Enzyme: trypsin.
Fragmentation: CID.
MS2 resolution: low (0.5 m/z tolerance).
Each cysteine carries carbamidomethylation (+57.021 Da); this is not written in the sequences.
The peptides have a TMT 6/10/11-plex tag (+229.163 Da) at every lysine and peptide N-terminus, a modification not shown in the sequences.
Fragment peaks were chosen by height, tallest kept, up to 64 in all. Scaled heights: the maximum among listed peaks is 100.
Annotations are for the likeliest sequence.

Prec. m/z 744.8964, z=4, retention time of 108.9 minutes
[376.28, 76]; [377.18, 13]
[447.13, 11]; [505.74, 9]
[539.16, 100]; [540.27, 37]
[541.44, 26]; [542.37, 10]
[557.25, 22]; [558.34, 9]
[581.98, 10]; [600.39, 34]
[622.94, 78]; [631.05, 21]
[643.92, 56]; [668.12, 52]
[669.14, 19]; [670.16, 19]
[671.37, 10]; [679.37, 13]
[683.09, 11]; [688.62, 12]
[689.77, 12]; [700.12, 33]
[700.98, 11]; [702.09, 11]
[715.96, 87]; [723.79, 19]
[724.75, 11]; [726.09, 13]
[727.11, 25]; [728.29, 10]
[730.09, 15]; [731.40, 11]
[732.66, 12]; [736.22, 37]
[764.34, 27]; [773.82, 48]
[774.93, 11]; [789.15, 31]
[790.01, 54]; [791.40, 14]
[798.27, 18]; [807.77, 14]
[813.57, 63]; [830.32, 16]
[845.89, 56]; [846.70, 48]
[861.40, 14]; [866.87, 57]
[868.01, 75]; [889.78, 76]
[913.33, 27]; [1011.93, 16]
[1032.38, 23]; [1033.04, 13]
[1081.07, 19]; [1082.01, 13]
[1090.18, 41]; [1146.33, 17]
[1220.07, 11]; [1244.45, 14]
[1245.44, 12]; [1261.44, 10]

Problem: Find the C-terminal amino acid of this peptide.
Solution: K, that is, lysine.

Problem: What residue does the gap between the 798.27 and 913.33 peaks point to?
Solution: The distance between the peaks is 115.06, which fits the residue mass of aspartate (D), 115.03.

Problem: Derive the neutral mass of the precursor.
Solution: Mass (neutral) 2975.556 Da, computed as (m/z − 1.00728) × 4.

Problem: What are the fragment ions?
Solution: 376.28 [y1 +K]; 539.16 [y2 +Y]; 668.12 [y3 +E]; 868.01 [y5 +SL]; 600.39 [y8++ +DES]; 643.92 [y9++ +S]; 700.12 [y10++ +L]; 773.82 [y11++ +F]; 866.87 [y12++ +W]; 1032.38 [y15++ +PAY]; 1090.18 [y16++ +D]; 557.25 [b3 +TLL]; 798.27 [b5 +LQ]; 913.33 [b6 +D]; 1244.45 [b9 +PAY]; 715.96 [b10++ +W]; 789.15 [b11++ +F]; 845.89 [b12++ +L]; 889.78 [b13++ +S]; 377.18 [y1 isotope]; 540.27 [y2 isotope]; 558.34 [b3 isotope]; 669.14 [y3 isotope]; 1245.44 [b9 isotope]

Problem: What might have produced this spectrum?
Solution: TLLLQDPAYWFLSDESSLEYK - 0.99

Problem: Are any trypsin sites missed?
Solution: Zero missed sites.

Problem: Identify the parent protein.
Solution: SURP and G-patch domain-containing protein 2 (Sugp2, Q8CH09), residues 591 to 611.

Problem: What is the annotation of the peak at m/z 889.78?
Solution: Ion: b13++. m/z: 889.78. Corresponds to the first 13 residues (TLLLQDPAYWFLS), charge 2+.